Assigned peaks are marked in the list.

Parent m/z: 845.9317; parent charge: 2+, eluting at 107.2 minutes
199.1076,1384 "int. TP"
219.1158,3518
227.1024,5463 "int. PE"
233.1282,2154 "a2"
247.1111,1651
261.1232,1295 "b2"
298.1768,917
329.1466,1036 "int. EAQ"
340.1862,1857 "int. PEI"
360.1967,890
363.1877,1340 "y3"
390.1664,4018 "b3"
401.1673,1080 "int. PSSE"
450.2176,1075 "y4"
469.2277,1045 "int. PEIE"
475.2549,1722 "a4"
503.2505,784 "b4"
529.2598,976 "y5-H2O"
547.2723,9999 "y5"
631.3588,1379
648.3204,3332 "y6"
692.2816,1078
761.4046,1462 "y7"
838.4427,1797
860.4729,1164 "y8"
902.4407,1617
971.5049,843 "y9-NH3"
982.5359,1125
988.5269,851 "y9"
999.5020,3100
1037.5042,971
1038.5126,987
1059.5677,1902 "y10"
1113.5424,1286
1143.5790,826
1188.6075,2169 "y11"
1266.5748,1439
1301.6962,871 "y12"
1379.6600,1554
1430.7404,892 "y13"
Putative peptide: YPEIEAQVLTPSSEK
Estimated confidence: firm, 99%
Modified residues: none
Theoretical neutral mass: 1689.8461 Da
Precursor error: +1.6 ppm
Intensity explained: 67%
Cleavages seen: 11 of 14
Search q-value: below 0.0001
From protein: FAD-binding PCMH-type domain-containing protein (CT0170, Q8KG00)
Taxon: Chlorobaculum tepidum
Precursor neutral mass: 1689.849 Da
Residues whose order the peaks leave open: Y1-P2, S13-K15

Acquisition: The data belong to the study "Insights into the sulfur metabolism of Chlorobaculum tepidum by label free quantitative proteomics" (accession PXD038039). Species: Chlorobaculum tepidum TLS. Conditions of this sample: material: whole cell lysate; time: 40 hours post incubation. Proteolysis was carried out with trypsin. Frag. method: HCD.